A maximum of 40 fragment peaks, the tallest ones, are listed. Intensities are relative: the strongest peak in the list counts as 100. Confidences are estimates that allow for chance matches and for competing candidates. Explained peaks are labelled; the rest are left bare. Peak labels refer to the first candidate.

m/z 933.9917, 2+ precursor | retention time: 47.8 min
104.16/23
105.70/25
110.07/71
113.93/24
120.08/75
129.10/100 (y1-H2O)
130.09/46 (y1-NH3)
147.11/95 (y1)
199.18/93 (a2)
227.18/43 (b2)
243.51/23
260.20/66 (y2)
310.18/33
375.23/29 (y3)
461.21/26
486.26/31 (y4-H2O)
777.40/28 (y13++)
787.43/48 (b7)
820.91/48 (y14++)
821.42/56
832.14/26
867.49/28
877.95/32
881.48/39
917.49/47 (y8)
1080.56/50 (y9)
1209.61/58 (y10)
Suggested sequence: LISSEKEYSNIVEDIK
ID confidence: very strong
Modified residues: none | Molecular formula: C82H135N19O30 | Intensity explained: 62% | Backbone bonds with an ion: 8 of 15 | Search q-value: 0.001 | Precursor neutral mass: 1865.969 Da | Order taken from the database: S4-K6, S9-E13

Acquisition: Material from Saccharomyces cerevisiae was analysed. Sample conditions: material: mitochondria; genotype: wild type; method: Orbitrap Exploris 480, DDA positive mode. Digestion of the proteins employed trypsin. The data were collected using HCD fragmentation.